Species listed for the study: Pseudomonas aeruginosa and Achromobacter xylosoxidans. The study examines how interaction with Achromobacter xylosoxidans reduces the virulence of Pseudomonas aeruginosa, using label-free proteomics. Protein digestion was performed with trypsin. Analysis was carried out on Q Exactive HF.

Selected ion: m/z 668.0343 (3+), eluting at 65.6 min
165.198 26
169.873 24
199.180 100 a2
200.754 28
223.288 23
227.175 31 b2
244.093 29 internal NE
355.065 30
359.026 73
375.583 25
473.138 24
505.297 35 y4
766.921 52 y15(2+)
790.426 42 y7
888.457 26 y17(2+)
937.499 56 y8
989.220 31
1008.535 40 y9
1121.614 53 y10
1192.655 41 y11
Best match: IINEPTAAALAFGLDKTEK 0.90
Mods: none; Molecular formula: C90H148N22O29; Calculated monoisotopic mass: 2001.0783 Da; Cleavages seen: 8 of 18; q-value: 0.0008; Residues the ladder does not order: N3-E4, P5-A8, G13-D15, K16-K19